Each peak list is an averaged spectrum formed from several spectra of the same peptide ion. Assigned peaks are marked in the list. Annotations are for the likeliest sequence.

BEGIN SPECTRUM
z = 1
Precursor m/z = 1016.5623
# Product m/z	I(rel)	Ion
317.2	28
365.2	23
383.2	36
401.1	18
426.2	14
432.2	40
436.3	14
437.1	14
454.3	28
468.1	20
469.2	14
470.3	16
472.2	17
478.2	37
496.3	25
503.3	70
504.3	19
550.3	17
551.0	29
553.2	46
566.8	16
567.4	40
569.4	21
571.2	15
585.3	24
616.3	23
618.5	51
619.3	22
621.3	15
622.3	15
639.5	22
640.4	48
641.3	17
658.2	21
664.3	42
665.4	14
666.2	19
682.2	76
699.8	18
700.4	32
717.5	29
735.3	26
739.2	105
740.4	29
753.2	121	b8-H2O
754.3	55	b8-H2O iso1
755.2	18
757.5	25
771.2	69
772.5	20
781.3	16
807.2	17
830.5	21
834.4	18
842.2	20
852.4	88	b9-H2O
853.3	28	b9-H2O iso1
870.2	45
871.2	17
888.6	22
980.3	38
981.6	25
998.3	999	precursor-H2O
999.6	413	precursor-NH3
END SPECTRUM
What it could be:
1. EGITIADAVK	0.99
PTMs: none
Calculated monoisotopic mass: 1015.5550 Da
Matched intensity: 51%
From protein: Phosphoribosylformylglycinamidine synthase (purL, P15254)
Protein's organism: Escherichia coli
Residues whose order the peaks leave open: E1-K10

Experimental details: This sample is of Escherichia coli origin. MS2 fragmentation method: CID. Fragment tolerance: 0.5 m/z.